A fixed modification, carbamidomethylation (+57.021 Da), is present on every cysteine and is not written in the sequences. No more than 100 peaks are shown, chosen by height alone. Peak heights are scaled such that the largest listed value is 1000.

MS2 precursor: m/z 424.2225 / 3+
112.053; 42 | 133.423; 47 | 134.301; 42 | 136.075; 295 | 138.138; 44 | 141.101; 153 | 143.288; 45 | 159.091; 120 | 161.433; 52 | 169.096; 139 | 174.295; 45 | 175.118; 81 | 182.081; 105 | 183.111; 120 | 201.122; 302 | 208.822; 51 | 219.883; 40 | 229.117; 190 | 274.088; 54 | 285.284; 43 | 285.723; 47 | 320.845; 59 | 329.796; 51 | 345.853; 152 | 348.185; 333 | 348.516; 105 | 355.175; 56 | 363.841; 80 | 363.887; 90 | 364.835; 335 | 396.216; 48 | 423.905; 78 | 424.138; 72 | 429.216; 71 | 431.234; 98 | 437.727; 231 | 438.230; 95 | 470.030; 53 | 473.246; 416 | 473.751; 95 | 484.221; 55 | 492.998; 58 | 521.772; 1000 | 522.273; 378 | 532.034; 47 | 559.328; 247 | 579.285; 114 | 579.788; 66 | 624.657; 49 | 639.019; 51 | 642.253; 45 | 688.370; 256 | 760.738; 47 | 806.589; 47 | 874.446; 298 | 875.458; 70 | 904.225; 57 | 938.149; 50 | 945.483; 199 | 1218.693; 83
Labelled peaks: 175.12 y1+ +R; 431.23 y3+ +QQ; 559.33 y4+ +K; 688.37 y5+ +E; 874.45 y6+ +W; 437.73 y6++; 945.48 y7+ +A; 473.25 y7++; 521.77 y8++ +P; 348.19 y8+++; 579.29 y9++ +D; 229.12 b2+ +LD; 429.22 y6-NH3++; 201.12 a2+; 141.10 int. PA-CO; 169.10 int. PA; 355.18 int. PAW; 159.09 imm. W; 348.52 y8+++ isotope; 438.23 y6++ isotope; 473.75 y7++ isotope; 522.27 y8++ isotope; 579.79 y9++ isotope; 875.46 y6+ isotope
Possible identities:
* LDPAWEKQQR (firm, 99%)
Modified residues: none | Molecular formula: C56H87N17O17 | Calculated mass: 1269.6466 Da | Residues the ladder does not order: none

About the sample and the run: The sample was taken from Homo sapiens. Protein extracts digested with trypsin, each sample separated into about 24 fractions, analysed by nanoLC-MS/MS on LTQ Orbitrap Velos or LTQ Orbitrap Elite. Fragmentation mode: HCD.